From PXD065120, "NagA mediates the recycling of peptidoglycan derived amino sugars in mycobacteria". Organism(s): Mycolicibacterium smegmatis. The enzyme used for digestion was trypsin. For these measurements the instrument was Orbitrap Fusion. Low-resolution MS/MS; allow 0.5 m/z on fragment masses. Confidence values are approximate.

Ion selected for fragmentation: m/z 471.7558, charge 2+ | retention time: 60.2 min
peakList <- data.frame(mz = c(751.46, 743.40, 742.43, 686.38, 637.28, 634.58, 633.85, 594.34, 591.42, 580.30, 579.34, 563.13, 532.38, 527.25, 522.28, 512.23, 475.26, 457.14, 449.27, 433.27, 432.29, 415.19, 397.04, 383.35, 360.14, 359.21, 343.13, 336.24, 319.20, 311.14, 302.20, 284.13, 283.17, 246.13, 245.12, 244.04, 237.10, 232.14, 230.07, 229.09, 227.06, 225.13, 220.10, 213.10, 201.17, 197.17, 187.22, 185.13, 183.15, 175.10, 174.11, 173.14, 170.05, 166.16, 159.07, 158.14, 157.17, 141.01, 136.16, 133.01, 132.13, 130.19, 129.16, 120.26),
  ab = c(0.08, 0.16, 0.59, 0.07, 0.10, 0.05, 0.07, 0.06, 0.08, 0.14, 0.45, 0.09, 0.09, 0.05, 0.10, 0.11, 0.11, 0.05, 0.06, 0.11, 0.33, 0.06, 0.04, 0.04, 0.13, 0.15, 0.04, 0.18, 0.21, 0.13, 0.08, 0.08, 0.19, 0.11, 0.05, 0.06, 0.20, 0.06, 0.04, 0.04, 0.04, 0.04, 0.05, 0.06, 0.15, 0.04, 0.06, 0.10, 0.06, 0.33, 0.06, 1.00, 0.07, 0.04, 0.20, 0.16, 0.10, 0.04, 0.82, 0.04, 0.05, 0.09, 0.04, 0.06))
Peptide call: SLYFLGSR
Estimated confidence: secure
Close rivals: -
Modifications: none
Calculated mass: 941.4971 Da
Mass error: -0.0 ppm
Share of listed intensity explained: 58%
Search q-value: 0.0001
Order not fixed by the main ion series: S1-L2, G6-S7
Marked peaks: [(173.14, "a2"), (136.16, "Y immonium"), (742.43, "y6"), (579.34, "y5"), (432.29, "y4"), (175.10, "y1"), (319.20, "y3"), (336.24, "a3"), (158.14, "y1-NH3"), (743.40, "y6 iso1"), (201.17, "b2"), (580.30, "y5 iso1"), (433.27, "y4 iso1"), (157.17, "y1-H2O"), (302.20, "y3-NH3"), (415.19, "y4-NH3"), (183.15, "b2-H2O")]